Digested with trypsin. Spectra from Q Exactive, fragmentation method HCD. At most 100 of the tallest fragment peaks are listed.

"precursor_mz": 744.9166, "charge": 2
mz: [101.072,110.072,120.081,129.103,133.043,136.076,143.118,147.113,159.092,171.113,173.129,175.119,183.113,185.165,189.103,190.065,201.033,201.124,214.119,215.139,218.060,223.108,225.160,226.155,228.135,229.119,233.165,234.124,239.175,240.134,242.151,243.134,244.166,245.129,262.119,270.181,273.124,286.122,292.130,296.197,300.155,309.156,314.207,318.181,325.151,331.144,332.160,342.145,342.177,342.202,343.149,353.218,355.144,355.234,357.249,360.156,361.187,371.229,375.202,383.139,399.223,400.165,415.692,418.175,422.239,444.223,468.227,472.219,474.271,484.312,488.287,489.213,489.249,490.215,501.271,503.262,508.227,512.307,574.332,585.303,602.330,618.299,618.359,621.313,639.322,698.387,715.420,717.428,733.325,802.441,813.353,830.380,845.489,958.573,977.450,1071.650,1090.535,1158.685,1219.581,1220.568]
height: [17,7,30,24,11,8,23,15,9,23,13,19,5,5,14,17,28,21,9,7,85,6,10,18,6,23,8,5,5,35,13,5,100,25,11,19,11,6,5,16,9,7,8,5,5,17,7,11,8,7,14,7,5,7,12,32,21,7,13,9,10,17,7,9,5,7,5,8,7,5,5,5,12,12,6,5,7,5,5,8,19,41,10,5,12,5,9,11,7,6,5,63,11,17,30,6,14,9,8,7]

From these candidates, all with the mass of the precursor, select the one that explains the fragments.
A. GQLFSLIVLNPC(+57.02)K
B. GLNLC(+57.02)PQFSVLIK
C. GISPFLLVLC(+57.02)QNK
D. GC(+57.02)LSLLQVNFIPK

Chosen: D (GC(+57.02)LSLLQVNFIPK).

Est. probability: 99%
Ions assigned: {"y2": 244.166, "b2": 218.060, "immonium F": 120.081, "y1-H2O": 129.103, "internal VNF": 361.187, "y2-H2O": 226.155, "b3": 331.144, "y8": 958.573, "b4-H2O": 400.165, "a2": 190.065, "immonium Q": 101.072, "internal LSL-H2O": 296.197, "y1": 147.113, "internal NFI": 375.202, "y3": 357.249, "internal QVNF": 489.249, "immonium C(cam)": 133.043, "y6": 717.428, "y7": 845.489, "y5": 618.359, "y10": 1158.685, "b4": 418.175, "internal LSL": 314.207, "internal QVN": 342.177, "internal LLQ": 355.234, "internal VNFI": 474.271, "y9": 1071.650}
Likely interfering peptide: GLVELFPDWQER/2 at m/z 744.88, with b2 171.113, y1 175.119, b3 270.181, b4 399.223, b5 512.307, y4 618.299, y5 733.325, y6 830.380, y7 977.450, y8 1090.535, y9 1219.581